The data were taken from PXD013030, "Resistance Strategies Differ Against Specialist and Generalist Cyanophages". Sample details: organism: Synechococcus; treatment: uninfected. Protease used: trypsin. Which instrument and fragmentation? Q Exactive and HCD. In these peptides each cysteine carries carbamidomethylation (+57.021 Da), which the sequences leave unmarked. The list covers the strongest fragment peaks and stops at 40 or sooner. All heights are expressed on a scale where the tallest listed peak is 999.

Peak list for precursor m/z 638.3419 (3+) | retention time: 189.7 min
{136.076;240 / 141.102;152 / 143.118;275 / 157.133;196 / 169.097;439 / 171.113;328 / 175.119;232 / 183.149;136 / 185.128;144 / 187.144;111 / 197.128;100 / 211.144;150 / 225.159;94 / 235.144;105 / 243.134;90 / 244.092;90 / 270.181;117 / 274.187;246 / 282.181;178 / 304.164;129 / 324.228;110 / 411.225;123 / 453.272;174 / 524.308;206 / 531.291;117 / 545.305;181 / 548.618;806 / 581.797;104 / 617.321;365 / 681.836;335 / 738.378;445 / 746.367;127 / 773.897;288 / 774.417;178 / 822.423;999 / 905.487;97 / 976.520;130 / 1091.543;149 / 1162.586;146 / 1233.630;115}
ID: GLVPAIEAADAMTKAAEVR
Reliability: near certain
Modified residues: none
Formula: C82H141N23O27S
Calculated monoisotopic mass: 1912.0088 Da
Precursor mass error: -2.6 ppm
Measured neutral mass: 1912.004 Da
Stretches of unproven order: G1-L2, M12-K14, A15-E17
Ion assignments: y16++ 822.423, y16+++ 548.618, y14++ 738.378, PA internal 169.097, y12++ 617.321, y13++ 681.836, b2 171.113, y15++ 773.897, a2 143.118, y2 274.187, y1 175.119, AI-CO internal 157.133, y5 545.305, PAI internal 282.181, PA-CO internal 141.102, y10 1091.543, y11 1162.586, AI internal 185.128, y9 976.520, PAIE internal 411.225, b3 270.181, y12 1233.630, y11++ 581.797, VP internal 197.128, y8 905.487, IE internal 243.134